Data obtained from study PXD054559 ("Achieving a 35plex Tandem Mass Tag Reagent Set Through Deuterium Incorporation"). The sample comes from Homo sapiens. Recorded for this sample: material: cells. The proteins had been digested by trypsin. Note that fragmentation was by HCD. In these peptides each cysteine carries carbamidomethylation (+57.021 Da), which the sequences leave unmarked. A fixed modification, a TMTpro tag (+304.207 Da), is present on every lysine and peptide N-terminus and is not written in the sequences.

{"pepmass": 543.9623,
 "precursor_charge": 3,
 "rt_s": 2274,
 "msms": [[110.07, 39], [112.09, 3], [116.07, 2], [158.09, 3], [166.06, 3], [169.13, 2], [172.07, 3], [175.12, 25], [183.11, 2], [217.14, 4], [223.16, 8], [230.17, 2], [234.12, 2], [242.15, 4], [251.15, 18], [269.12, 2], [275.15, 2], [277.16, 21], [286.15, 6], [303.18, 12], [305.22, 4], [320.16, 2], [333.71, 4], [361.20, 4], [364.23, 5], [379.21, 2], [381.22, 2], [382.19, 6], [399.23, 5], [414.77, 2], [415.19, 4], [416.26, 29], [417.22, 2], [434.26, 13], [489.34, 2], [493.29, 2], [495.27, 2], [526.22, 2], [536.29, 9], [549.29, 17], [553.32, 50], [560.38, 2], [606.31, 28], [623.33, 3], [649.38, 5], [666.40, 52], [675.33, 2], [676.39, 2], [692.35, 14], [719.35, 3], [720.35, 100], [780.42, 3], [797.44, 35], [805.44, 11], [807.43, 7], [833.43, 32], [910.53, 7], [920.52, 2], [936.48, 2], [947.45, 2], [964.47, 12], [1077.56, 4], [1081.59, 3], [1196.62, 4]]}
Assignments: 175.12 -> y1 +R, 303.18 -> y2 +Q, 416.26 -> y3 +L, 553.32 -> y4 +H, 277.16 -> y4²⁺, 666.40 -> y5 +L, 333.71 -> y5²⁺, 797.44 -> y6 +M, 910.53 -> y7 +L, 1081.59 -> y9 +GN, 1196.62 -> y10 +D, 434.26 -> b1 +E, 549.29 -> b2 +D, 606.31 -> b3 +G, 720.35 -> b4 +N, 833.43 -> b5 +L, 964.47 -> b6 +M, 1077.56 -> b7 +L, 158.09 -> y1-NH3, 286.15 -> y2-NH3, 536.29 -> y4-NH3, 649.38 -> y5-NH3, 780.42 -> y6-NH3, 947.45 -> b6-NH3, 692.35 -> a4, 805.44 -> a5, 936.48 -> a6, 172.07 -> GN internal, 223.16 -> LH-CO internal, 242.15 -> LQ internal, 251.15 -> LH internal, 364.23 -> LHL internal, 379.21 -> HLQ internal, 382.19 -> MLH internal, 495.27 -> LMLH internal, 110.07 -> imm H, 112.09 -> imm R-NH3, 305.22 -> cleaved tag
Likeliest peptide: EDGNLMLHLQR (very strong, 99%)
Chemical formula: C63[13C]7H117N19[15N]2O21S | Monoisotopic mass: 1628.8629 Da | Precursor error: +1.3 ppm | Explained intensity: 90% | Protein: TNFAIP3-interacting protein 1 (TNIP1, Q15025) | Position in protein: 153-163 | Precursor neutral mass: 1628.865 Da | Residues the ladder does not order: none